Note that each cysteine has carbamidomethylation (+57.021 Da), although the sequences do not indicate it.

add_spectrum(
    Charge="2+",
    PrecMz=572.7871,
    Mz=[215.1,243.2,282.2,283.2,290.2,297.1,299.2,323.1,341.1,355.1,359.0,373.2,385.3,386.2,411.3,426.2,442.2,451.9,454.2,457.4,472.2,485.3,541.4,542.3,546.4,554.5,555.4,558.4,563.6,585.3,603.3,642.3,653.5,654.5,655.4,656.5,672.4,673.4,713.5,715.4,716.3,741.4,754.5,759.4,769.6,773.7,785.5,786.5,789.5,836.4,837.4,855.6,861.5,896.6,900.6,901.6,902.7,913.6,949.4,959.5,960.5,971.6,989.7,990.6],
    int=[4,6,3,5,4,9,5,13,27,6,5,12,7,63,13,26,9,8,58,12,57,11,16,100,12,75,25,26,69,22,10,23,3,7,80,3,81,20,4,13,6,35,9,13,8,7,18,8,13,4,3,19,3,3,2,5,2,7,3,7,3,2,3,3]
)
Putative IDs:
1) ECTVIGVSNR(+10.01): confident
Modified residues: a heavy SILAC label on R10
Theoretical neutral mass: 1143.5582 Da
Precursor error: +1.3 ppm
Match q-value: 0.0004
From protein: Transcriptional regulator MraZ (mraZ, A6QG78)
Species: Staphylococcus aureus
Explained peaks: 542.3 y5 | 655.4 y6 | 563.6 parent-18(2+) | 386.2 y3 | 472.2 b4-18 | 741.4 b7-18 | 642.3 b6-18 | 585.3 b5-18 | 855.6 y8 | 759.4 b7 | 373.2 b3-18 | 485.3 y4 | 603.3 b5 | 754.5 y7 | 299.2 y2 | 290.2 b2 | 656.5 y6 13C | 282.2 y2-17 | 960.5 b9

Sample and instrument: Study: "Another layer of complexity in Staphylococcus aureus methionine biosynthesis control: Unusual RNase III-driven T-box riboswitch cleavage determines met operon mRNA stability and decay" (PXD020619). Organism of origin: Staphylococcus aureus subsp. aureus str. Newman. Proteins were subjected to digestion with trypsin. Fragment m/z values are accurate only to about 0.5.